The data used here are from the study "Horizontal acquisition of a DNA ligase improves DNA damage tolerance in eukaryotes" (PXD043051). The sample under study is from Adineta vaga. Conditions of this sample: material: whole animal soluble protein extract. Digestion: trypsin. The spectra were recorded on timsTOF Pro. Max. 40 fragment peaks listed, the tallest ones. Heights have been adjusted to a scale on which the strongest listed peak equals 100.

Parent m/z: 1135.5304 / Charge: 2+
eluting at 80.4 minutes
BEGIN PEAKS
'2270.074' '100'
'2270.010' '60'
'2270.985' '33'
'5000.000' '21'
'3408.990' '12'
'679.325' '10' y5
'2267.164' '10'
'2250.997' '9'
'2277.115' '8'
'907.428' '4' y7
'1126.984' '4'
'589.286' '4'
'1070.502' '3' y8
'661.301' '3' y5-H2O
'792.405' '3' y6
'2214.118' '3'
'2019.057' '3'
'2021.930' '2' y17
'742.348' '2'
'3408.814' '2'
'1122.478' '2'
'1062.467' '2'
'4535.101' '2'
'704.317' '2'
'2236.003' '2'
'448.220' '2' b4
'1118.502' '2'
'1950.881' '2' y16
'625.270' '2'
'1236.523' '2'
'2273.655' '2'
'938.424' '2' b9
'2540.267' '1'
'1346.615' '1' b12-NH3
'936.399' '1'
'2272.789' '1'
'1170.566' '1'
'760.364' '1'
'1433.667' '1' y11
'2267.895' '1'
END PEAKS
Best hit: FTAQSNSTTYVYDLPEMFR (90%)
PTMs: none
Theoretical neutral mass: 2269.0361 Da
Mass error: +4.5 ppm
Cleavages seen: 9 of 18
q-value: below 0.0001
Observed mass: 2269.046 Da
Residues whose order the peaks leave open: F1-T2, S5-T8, Y10-V11, P15-R19